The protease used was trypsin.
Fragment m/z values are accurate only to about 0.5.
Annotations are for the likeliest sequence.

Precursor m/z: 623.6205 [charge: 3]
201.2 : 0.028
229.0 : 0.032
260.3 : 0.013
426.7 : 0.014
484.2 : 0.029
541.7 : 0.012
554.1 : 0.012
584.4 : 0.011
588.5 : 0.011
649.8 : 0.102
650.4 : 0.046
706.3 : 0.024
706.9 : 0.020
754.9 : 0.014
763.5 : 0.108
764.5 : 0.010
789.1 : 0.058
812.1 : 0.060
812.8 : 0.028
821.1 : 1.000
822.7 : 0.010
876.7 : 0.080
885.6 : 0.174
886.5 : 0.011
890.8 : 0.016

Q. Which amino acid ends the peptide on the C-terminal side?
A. That is lysine (K).

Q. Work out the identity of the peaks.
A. 201.2 (a2+) | 229.0 (b2+) | 484.2 (y8++) | 649.8 (y11++) | 706.3 (y12++) | 763.5 (y13++) | 812.1 (y14-H2O++) | 821.1 (y14++) | 876.7 (y15-H2O++ or y15-NH3++) | 885.6 (y15++)

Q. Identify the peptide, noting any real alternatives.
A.
1. VEDNLSEDDSTM(ox)KELK 99%

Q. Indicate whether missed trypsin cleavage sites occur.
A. 1 found, after K13.

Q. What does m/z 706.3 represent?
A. m/z 706.3 is y12++: the last 12 residues (LSEDDSTMKELK), charge 2+.

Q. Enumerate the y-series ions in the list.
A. y8, y11, y12, y13, y14 and y15.